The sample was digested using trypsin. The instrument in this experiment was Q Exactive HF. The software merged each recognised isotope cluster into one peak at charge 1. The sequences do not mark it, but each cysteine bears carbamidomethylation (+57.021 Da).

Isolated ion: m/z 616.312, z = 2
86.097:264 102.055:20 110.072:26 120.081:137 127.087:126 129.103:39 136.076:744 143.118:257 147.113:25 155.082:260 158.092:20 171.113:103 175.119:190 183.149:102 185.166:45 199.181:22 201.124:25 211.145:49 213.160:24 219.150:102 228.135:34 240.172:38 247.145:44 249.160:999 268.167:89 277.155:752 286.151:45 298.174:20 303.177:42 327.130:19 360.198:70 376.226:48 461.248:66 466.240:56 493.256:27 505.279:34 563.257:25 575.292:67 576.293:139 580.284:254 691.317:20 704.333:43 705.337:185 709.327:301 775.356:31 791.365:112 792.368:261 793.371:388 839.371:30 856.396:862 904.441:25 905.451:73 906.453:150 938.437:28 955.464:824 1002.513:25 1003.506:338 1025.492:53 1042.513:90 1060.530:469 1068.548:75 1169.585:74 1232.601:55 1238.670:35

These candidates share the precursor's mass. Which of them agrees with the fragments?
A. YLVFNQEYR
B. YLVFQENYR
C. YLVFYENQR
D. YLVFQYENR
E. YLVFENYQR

E, that is, YLVFENYQR. Number of matched b and y ions: 7 for A, 7 for B, 8 for C, 7 for D and 10 for E.

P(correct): 0.99
Ion assignments: y1 (175.12) | y2 (303.18) | y3 (466.24) | y4 (580.28) | y5 (709.33) | y6 (856.40) | y7 (955.46) | y8 (1068.55) | b2 (277.16) | b3 (376.23) | y1-NH3 (158.09) | y2-NH3 (286.15) | y4-NH3 (563.26) | y5-H2O (691.32) | y6-NH3 (839.37) | y7-NH3 (938.44) | b4-H2O (505.28) | a2 (249.16) | internal LV-CO (185.17) | internal LV (213.16) | internal VF-CO (219.15) | internal VF (247.15) | immonium L/I (86.10) | immonium E (102.06) | immonium F (120.08) | immonium Y (136.08)